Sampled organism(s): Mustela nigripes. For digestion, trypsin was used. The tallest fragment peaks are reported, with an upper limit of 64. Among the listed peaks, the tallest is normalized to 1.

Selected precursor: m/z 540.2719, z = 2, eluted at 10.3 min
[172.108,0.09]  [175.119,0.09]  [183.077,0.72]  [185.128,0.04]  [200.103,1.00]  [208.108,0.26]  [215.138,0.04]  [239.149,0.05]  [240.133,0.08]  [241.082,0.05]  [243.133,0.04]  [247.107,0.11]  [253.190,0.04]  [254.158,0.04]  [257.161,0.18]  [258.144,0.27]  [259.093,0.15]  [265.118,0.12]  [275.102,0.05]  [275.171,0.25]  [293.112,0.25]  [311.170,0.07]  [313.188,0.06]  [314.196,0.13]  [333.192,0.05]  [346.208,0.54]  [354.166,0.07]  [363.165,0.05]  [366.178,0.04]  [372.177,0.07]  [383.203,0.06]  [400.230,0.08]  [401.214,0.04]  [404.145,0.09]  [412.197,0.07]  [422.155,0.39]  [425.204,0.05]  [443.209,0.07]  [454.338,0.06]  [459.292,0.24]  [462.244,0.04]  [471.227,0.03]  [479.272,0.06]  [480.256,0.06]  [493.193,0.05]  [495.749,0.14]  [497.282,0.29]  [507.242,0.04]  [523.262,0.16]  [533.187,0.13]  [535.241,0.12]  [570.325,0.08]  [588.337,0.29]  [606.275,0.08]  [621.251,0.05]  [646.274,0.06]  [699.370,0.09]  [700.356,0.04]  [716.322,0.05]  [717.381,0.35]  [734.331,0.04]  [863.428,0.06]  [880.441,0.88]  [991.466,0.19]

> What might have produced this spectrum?
1) AQYEEIAQK (confident)

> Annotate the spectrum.
275.171 y2, 346.208 y3, 459.292 y4, 588.337 y5, 717.381 y6, 880.441 y7, 200.103 b2, 363.165 b3, 621.251 b5, 734.331 b6, 257.161 y2-H2O, 258.144 y2-NH3, 570.325 y5-H2O, 699.370 y6-H2O, 700.356 y6-NH3, 991.466 y8-NH3, 495.749 y8-H2O(2+), 183.077 b2-NH3, 716.322 b6-H2O, 172.108 a2, 185.128 int. IA, 215.138 int. EI-CO, 241.082 int. EE-H2O, 243.133 int. EI, 259.093 int. EE, 265.118 int. YE-CO, 275.102 int. YE-H2O, 293.112 int. YE, 313.188 int. IAQ, 354.166 int. EEI-H2O, 372.177 int. EEI, 404.145 int. YEE-H2O, 422.155 int. YEE, 535.241 int. YEEI

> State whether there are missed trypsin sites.
None were missed.

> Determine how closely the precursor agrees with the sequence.
The theoretical value, m/z 540.2720, yields a relative error of -0.2 ppm.

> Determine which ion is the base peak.
The peak at m/z 200.103 is the ion b2, which here means the first 2 residues (AQ), charge 1+.